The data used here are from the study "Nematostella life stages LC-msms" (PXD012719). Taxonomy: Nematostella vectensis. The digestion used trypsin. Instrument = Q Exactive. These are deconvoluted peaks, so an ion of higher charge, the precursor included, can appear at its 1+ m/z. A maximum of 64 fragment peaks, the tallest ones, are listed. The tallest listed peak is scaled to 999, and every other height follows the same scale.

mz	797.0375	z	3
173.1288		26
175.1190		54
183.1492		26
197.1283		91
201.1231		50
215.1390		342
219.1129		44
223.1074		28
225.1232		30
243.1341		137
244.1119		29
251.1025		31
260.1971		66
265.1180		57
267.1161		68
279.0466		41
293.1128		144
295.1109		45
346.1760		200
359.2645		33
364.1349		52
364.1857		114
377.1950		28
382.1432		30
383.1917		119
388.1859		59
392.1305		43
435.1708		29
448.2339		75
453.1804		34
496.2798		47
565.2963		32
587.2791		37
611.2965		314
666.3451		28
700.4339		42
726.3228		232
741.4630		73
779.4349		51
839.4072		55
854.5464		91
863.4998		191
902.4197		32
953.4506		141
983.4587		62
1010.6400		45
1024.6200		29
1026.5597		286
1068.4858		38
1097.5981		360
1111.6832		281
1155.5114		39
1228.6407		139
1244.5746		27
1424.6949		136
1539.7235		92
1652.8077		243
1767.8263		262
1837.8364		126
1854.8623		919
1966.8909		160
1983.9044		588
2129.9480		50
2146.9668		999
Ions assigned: 175.1190 -> y1 +R, 377.1950 -> y3 +MA, 448.2339 -> y4 +A, 611.2965 -> y5 +Y, 726.3228 -> y6 +D, 839.4072 -> y7 +L, 953.4506 -> y8 +N, 1068.4858 -> y9 +D, 1155.5114 -> y10 +S, 1424.6949 -> y12 +RL, 1539.7235 -> y13 +D, 1652.8077 -> y14 +L, 1767.8263 -> y15 +D, 1854.8623 -> y16 +S, 1983.9044 -> y17 +E, 2146.9668 -> y18 +Y, 243.1341 -> b2 +EL, 1837.8364 -> y16-NH3, 1966.8909 -> y17-NH3, 983.4587 -> y17-H2O++, 2129.9480 -> y18-NH3, 225.1232 -> b2-H2O, 388.1859 -> b3-H2O, 215.1390 -> a2, 173.1288 -> internal LS-CO, 201.1231 -> internal LS, 265.1180 -> internal YE-CO, 293.1128 -> internal YE
Peptide: ELYESDLDRLSDNLDYAMAR
Confidence: 0.99
Modified residues: none | Elemental formula: C101H157N27O38S | Calculated mass: 2388.0904 Da | Mass error: +0.1 ppm | Source protein: Dimethylglycine dehydrogenase, mitochondrial (NEMVEDRAFT_v1g243380, A7S7H8) | Protein's organism: Nematostella vectensis | Observed mass: 2388.091 Da | Residues the ladder does not order: E1-L2, R9-L10, M18-A19